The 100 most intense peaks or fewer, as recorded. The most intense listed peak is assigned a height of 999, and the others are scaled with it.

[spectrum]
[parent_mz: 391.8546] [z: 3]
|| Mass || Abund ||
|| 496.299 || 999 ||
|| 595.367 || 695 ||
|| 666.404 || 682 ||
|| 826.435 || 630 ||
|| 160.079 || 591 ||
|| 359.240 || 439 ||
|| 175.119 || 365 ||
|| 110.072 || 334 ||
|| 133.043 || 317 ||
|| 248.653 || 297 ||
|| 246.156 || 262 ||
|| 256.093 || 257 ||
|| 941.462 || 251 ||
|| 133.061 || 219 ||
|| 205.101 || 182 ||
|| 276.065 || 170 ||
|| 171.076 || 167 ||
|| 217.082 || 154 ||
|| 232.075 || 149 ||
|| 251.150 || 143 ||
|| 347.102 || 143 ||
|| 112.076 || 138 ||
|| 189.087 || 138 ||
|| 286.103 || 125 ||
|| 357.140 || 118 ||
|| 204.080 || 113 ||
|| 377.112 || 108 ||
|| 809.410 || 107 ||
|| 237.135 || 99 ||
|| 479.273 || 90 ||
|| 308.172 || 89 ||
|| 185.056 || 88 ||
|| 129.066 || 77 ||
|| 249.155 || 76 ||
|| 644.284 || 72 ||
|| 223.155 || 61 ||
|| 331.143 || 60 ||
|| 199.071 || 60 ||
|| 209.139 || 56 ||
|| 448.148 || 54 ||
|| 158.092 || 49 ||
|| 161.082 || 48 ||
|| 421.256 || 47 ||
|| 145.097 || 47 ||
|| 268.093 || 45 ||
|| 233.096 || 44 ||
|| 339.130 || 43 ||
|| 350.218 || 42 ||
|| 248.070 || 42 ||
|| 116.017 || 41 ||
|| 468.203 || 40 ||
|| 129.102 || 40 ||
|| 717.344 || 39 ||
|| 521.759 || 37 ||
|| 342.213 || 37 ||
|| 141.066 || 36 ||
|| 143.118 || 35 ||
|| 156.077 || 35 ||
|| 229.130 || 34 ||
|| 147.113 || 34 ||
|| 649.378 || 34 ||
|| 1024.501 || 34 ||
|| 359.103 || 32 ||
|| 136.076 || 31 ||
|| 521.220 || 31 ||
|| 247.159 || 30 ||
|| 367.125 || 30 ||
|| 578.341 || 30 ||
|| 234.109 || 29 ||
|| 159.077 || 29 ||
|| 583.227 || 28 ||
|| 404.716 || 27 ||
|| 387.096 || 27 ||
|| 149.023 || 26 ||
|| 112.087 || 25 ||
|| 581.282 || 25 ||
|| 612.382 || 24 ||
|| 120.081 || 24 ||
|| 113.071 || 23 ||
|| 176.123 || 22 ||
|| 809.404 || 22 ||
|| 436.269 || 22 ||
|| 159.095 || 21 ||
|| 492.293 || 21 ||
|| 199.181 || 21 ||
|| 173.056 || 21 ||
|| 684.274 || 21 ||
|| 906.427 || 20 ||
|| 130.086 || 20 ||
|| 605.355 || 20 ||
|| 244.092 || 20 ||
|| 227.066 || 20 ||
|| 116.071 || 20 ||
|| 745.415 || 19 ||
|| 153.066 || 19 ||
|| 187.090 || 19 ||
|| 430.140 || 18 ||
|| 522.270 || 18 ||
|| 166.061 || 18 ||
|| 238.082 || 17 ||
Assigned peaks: 175.119: y1 +R, 246.156: y2 +A, 359.240: y3 +L, 496.299: y4 +H, 248.653: y4^2+, 595.367: y5 +V, 666.404: y6 +A, 826.435: y7 +C[+57.0215], 941.462: y8 +D, 521.759: y9^2+ +T, 233.096: b2 +MT, 158.092: y1-NH3, 229.130: y2-NH3, 342.213: y3-NH3, 479.273: y4-NH3, 578.341: y5-NH3, 649.378: y6-NH3, 809.410: y7-NH3, 1024.501: y9-H2O, 205.101: a2, 189.087: internal TD-CO, 199.071: internal TD-H2O, 204.080: internal C[+57.0215]A-CO, 209.139: internal VH-CO, 217.082: internal TD, 223.155: internal HL-CO, 232.075: internal C[+57.0215]A, 237.135: internal VH, 248.070: internal DC[+57.0215]-CO, 251.150: internal HL, 276.065: internal DC[+57.0215], 308.172: internal AVH, 331.143: internal C[+57.0215]AV, 347.102: internal DC[+57.0215]A, 350.218: internal VHL, 359.103: internal TDC[+57.0215]-H2O, 377.112: internal TDC[+57.0215], 421.256: internal AVHL, 448.148: internal TDC[+57.0215]A, 468.203: internal C[+57.0215]AVH, 110.072: imm(H), 112.087: imm(R-NH3), 133.043: imm(C(cam)), 176.123: y1 iso1, 247.159: y2 iso1, 249.155: y4^2+ iso1
Candidates: {"MTDC[+57.0215]AVHLAR": "firm"}
Mods: carbamidomethylation on C4
Theoretical neutral mass: 1172.5430 Da
Bond coverage: 9 of 9

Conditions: The study covers Spodoptera frugiperda and Trichoplusia ni. Sample details: strain: Sf21; material: cells; extract: tryptic peptides, high pH reversed-phase prefractionated; method: MaxQuant Andromeda peak list, HCD FTMS. The proteins underwent trypsin digestion. Charge deconvolution was applied to those fragments whose charge was readable.